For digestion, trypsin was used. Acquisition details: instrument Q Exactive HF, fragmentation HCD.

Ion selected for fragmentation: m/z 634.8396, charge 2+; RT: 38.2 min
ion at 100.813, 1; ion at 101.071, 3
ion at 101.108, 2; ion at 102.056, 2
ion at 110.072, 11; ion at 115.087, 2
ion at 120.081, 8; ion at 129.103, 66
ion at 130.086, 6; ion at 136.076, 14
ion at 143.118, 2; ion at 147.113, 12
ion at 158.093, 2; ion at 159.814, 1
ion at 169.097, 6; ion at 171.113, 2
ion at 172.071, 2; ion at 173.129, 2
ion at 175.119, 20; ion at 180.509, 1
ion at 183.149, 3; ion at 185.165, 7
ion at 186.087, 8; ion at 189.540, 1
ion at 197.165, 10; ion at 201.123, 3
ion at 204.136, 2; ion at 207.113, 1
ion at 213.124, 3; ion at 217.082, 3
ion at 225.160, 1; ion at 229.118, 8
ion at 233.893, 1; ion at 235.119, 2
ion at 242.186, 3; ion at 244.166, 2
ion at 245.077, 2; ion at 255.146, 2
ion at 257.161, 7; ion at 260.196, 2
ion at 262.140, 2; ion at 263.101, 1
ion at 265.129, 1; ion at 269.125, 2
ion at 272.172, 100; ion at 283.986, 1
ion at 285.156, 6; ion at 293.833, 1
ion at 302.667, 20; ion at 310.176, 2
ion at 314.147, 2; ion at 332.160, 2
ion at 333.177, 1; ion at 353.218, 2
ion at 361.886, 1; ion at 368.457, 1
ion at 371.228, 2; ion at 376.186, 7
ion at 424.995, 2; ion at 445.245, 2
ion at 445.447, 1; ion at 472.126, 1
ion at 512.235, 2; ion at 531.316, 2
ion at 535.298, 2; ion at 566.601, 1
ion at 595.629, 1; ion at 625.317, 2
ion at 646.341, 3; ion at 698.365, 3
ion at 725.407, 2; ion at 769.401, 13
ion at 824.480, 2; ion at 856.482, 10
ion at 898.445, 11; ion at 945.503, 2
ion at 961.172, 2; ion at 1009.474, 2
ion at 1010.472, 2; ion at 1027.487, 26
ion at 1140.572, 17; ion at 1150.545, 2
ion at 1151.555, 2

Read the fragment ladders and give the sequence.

At charge 2+, a precursor m/z of 634.8396 gives a neutral mass of 1267.665 Da.

y ladder from the C-terminus, baseline water + proton = 19.018:
y1 175.119: +156.101 = R
y? 535.298: +360.179 = an unresolved gap
y? 698.365: +163.067 = Y
y? 769.401: +71.036 = A
y? 898.445: +129.044 = E
y? 1027.487: +129.042 = E
y? 1140.572: +113.085 = L/I
Taking the last y ion from MH+ leaves 128.10 = K

b series, reading in from the N-terminus, initial value a proton (1.007):
b2 242.186: +241.179 = perhaps K + L/I (order unknown)
b3 371.228: +129.042 = E

So far the sequence reads KLEEAY<gap 360.179>R, with masses in place of the unread parts. Read L as L or I.

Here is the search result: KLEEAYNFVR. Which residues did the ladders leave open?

The gap of 360.179 is NFV, calculated 360.180.
Its calculated mass is 1267.656 Da, and the precursor gives 1267.665.

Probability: 99%
Annotation:
101.108 a1
102.056 imm E
120.081 imm F
136.076 imm Y
158.093 y1-NH3
175.119 y1
225.160 b2-NH3
242.186 b2
257.161 y2-NH3
353.218 b3-H2O
371.228 b3
535.298 y4
698.365 y5
769.401 y6
898.445 y7
1009.474 y8-H2O
1010.472 y8-H2O M+1
1027.487 y8
1140.572 y9